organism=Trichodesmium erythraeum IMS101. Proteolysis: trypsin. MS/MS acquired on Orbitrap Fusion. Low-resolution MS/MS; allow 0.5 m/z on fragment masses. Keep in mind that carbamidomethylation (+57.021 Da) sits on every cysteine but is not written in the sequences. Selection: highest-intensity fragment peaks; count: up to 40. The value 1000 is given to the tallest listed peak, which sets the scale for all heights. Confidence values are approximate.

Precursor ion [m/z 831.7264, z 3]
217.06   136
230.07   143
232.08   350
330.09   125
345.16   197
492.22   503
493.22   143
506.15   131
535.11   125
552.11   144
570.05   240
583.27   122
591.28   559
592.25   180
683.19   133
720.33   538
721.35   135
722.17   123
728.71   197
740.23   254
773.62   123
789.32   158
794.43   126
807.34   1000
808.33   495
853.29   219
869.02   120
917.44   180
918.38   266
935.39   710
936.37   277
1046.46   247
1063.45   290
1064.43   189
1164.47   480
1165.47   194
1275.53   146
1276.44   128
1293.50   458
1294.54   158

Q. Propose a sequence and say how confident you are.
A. YGM(ox)SDLGLM(ox)SLETQQSEVFLGR
Assignment confidence: confident, 99%
Other contenders: none in contention

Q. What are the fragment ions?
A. y(7) = 807.34 | y(8) = 935.39 | y(5) = 591.28 | y(6) = 720.33 | y(4) = 492.22 | y(7) isotope = 808.33 | y(10) = 1164.47 | y(11) = 1293.50 | y(2) = 232.08 | y(9) = 1063.45 | y(8) isotope = 936.37 | y(8)-NH3 = 918.38 | b(7) = 740.23 | y(9)-NH3 = 1046.46 | b(5) = 570.05 | b(8) = 853.29 | y(3) = 345.16 | y(9) isotope = 1064.43 | y(8)-H2O = 917.44 | y(5) isotope = 592.25 | y(7)-H2O = 789.32 | y(11) isotope = 1294.54 | y(11)-H2O = 1275.53 | b(5)-H2O = 552.11 | y(4) isotope = 493.22 | y(6) isotope = 721.35 | b(6) = 683.19 | y(11)-H2O isotope = 1276.44 | y(10)++ = 583.27

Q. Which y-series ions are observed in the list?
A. y2, y3, y4, y5, y6, y7, y8, y9, y10 and y11.

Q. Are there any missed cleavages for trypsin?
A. Zero missed sites.

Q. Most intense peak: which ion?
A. The ion y(7) gives the peak at m/z 807.34; it corresponds to the last 7 residues (SEVFLGR), charge 1+.